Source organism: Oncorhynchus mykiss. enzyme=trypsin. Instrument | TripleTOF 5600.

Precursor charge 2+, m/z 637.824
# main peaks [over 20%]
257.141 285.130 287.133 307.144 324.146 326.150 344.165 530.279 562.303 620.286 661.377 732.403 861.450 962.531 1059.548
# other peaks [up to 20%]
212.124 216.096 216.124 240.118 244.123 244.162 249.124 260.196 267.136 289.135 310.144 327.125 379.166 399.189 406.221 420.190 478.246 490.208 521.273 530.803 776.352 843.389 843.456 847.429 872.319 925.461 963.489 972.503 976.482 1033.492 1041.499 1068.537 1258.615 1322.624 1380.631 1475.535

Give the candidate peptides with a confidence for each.
TNPTEAVGVVC(cam)K
P(correct): 0.99

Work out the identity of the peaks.
mz,ion
216.096,b2
289.135,y2-H2O
307.144,y2
399.189,int(PTEA)
521.273,y10-H2O²⁺
530.279,y10²⁺
562.303,y5
661.377,y6
732.403,y7
861.450,y8
1059.548,y10

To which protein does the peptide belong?
UDP-N-acetylhexosamine pyrophosphorylase (LOC110524574, A0A8C7PQ31), residues 284 to 295 (other genes whose proteins hold it: 6).

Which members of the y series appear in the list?
y2, y5, y6, y7, y8 and y10.

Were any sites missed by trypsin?
It has none.

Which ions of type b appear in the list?
b2.